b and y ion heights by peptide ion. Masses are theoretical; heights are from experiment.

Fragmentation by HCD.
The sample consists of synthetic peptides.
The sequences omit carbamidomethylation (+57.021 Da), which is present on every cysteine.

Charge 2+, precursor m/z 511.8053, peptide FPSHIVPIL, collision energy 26
* peak 132.102 I=35 y1
* peak 245.128 I=2 b2
* peak 245.186 I=5 y2
* peak 341.190 I=14 b6++
* peak 342.239 I=43 y3
* peak 389.716 I=88 b7++
* peak 438.271 I=1 y8++
* peak 441.307 I=2 y4
* peak 446.258 I=9 b8++
* peak 469.219 I=5 b4
* peak 582.303 I=14 b5
* peak 681.372 I=100 b6
* peak 778.425 I=12 b7
* peak 875.535 I=2 y8
* peak 891.509 I=47 b8

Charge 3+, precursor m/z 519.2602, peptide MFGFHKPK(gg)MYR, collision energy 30
* peak 175.119 I=9 y1
* peak 279.116 I=10 b2
* peak 336.138 I=6 b3
* peak 338.182 I=4 y2
* peak 404.710 I=13 y5++
* peak 468.758 I=13 y6++
* peak 537.287 I=37 y7++
* peak 610.821 I=12 y8++
* peak 639.332 I=89 y9++
* peak 711.361 I=3 y4
* peak 712.866 I=86 y10++
* peak 748.360 I=1 b6
* peak 808.413 I=100 y5
* peak 936.508 I=27 y6
* peak 1073.567 I=3 y7

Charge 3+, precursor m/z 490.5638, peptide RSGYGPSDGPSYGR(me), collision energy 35
* peak 189.135 I=6 y1
* peak 244.140 I=1 b2
* peak 246.156 I=12 y2
* peak 261.127 I=1 b5++
* peak 297.156 I=16 y5++
* peak 301.162 I=7 b3
* peak 353.169 I=1 b7++
* peak 409.219 I=20 y3
* peak 464.225 I=22 b4
* peak 496.251 I=46 y4
* peak 521.247 I=100 b5
* peak 593.304 I=32 y5
* peak 650.326 I=30 y6
* peak 705.331 I=7 b7
* peak 765.353 I=10 y7
* peak 820.358 I=19 b8
* peak 852.385 I=10 y8
* peak 877.380 I=11 b9

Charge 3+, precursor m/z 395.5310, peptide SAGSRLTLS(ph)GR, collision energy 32
* peak 159.076 I=97 b2
* peak 175.119 I=100 y1
* peak 216.098 I=5 b3
* peak 232.140 I=43 y2
* peak 513.758 I=11 y9++

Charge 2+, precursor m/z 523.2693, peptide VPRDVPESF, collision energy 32
* peak 166.086 I=83 y1
* peak 197.128 I=2 b2
* peak 253.118 I=74 y2
* peak 284.166 I=3 b5++
* peak 332.692 I=9 b6++
* peak 353.230 I=4 b3
* peak 397.214 I=5 b7++
* peak 440.730 I=8 b8++
* peak 468.257 I=32 b4
* peak 479.214 I=13 y4
* peak 567.325 I=72 b5
* peak 664.378 I=4 b6
* peak 793.420 I=100 b7
* peak 849.410 I=3 y7
* peak 880.452 I=32 b8
* peak 946.463 I=15 y8